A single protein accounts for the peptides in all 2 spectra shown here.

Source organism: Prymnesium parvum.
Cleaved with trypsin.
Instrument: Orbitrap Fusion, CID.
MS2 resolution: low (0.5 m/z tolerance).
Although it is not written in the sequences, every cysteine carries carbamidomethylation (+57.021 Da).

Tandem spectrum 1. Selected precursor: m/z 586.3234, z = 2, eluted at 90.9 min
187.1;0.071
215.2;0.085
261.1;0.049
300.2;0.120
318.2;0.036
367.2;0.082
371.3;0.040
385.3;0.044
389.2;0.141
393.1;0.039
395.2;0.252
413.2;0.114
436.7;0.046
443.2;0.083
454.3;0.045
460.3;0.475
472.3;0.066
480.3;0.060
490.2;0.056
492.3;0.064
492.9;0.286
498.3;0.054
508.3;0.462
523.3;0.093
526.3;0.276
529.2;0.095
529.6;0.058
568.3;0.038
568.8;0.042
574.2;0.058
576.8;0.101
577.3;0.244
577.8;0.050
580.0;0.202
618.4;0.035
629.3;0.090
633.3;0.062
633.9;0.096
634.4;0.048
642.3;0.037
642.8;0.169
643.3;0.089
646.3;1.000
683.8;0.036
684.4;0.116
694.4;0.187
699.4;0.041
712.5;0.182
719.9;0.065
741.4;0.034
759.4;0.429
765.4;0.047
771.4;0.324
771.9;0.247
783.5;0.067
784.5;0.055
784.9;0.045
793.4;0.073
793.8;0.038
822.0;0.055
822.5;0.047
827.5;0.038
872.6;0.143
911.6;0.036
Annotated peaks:
261.1: y2
389.2: y3
460.3: y4
646.3: y5
759.4: y6
872.6: y7
187.1: b2
300.2: b3
413.2: b4
526.3: b5
712.5: b6
783.5: b7
911.6: b8
443.2: y4-NH3
629.3: y5-NH3
741.4: y6-H2O
395.2: b4-H2O
508.3: b5-H2O
694.4: b6-H2O
765.4: b7-H2O
385.3: a4
684.4: a6
577.3: parent-H2O^2
Match: EGLLLWAQNK
Assignment confidence: 0.99
Not ruled out: nothing close

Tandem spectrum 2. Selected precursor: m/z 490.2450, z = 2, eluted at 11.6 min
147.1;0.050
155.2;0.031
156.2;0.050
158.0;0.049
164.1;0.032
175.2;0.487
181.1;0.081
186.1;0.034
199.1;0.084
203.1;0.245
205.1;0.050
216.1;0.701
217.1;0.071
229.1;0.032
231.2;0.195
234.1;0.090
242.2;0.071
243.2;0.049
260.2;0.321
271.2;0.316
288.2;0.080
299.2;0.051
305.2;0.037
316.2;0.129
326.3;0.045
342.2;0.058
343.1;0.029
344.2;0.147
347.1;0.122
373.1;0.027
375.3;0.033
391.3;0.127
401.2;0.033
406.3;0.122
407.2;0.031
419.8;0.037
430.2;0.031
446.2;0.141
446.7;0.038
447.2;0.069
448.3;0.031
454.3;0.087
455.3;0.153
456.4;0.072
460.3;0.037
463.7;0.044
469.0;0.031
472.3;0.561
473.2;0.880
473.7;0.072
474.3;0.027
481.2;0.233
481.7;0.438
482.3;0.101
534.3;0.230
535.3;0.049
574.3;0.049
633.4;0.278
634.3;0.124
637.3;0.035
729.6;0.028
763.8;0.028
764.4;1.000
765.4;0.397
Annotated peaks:
147.1: y1
234.1: y2
305.2: y3
406.3: y4
534.3: y5
633.4: y6
764.4: y7
216.1: b2
347.1: b3
446.2: b4
574.3: b5
288.2: y3-NH3
199.1: b2-NH3
481.7: parent-H2O^2
407.2: y4+i
535.3: y5+i
634.3: y6+i
765.4: y7+i
Match: SQMVQTASK
Assignment confidence: 0.99
Not ruled out: nothing close

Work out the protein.
Calmodulin (AB1Y20_018099, A0AB34JND5).

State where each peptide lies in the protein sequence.
EGLLLWAQNK (131-140), SQMVQTASK (410-418).

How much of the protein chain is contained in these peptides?
19 out of 1038 residues (2%).